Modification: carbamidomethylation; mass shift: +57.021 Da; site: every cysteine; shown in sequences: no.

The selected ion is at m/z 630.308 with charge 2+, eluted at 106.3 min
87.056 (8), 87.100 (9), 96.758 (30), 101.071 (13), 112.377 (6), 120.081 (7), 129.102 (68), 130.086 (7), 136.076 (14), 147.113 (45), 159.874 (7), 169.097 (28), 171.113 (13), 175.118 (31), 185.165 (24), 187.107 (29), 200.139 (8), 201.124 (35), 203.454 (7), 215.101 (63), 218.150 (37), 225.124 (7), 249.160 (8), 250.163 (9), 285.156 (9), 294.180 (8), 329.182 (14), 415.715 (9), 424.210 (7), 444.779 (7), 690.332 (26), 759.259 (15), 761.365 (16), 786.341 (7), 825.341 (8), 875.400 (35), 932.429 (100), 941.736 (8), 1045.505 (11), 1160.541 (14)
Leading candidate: VDIGNADEVEAK (prob. 99%)
Modifications: none
Chemical formula: C52H86N14O22
Intensity explained: 66%
Observed mass: 1258.601 Da
What each peak is:
87.056 8 imm. N
87.100 9 ?
96.758 30 ?
101.071 13 ?
112.377 6 ?
120.081 7 ?
129.102 68 y1-H2O
130.086 7 y1-NH3
136.076 14 ?
147.113 45 y1
159.874 7 ?
169.097 28 ?
171.113 13 internal-IG
175.118 31 ?
185.165 24 ?
187.107 29 a2
200.139 8 y2-H2O
201.124 35 y2-NH3
203.454 7 ?
215.101 63 b2
218.150 37 y2
225.124 7 ?
249.160 8 ?
250.163 9 ?
285.156 9 internal-IGN
294.180 8 ?
329.182 14 y3-H2O
415.715 9 ?
424.210 7 ?
444.779 7 ?
690.332 26 y6
759.259 15 ?
761.365 16 y7
786.341 7 ?
825.341 8 ?
875.400 35 y8
932.429 100 y9
941.736 8 ?
1045.505 11 y10
1160.541 14 y11

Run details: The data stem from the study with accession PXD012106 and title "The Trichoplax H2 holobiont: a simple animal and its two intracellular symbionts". Organism of origin: Trichoplax sp. H2. Sample conditions: material: whole animals. Proteins were proteolysed with trypsin. Run on Q Exactive, fragmented with HCD.